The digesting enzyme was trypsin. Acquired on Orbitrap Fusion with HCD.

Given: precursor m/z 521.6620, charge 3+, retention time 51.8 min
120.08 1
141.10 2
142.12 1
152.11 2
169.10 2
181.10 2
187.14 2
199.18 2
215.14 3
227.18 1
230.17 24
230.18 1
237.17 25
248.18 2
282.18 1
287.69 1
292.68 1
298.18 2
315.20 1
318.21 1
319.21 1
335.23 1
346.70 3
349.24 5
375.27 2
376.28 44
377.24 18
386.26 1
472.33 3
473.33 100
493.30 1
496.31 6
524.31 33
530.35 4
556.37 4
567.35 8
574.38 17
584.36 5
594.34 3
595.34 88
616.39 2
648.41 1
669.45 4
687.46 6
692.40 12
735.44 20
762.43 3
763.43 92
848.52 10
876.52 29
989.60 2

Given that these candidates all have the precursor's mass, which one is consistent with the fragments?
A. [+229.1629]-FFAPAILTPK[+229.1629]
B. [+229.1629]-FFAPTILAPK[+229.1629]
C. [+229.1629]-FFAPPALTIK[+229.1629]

A = [+229.1629]-FFAPAILTPK[+229.1629]. Number of matched b and y ions: 13 for A, 7 for B and 5 for C.

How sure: 99%
Fragment assignments: imm F = 120.08, AP-28 internal = 141.10, AP internal = 169.10, LT-28 internal = 187.14, IL-28 internal = 199.18, LT internal = 215.14, IL internal = 227.18, intact tag = 230.17, y(2)(2+) = 237.17, PAI internal = 282.18, y(3)(2+) = 287.69, y(4)-18(2+) = 335.23, a(1) = 349.24, y(1) = 376.28, b(1) = 377.24, y(2) = 473.33, a(2) = 496.31, b(2) = 524.31, y(3)-18 = 556.37, a(3) = 567.35, y(3) = 574.38, b(3) = 595.34, y(4)-18 = 669.45, y(4) = 687.46, b(4) = 692.40, a(5) = 735.44, b(5) = 763.43, a(6) = 848.52, b(6) = 876.52, b(7) = 989.60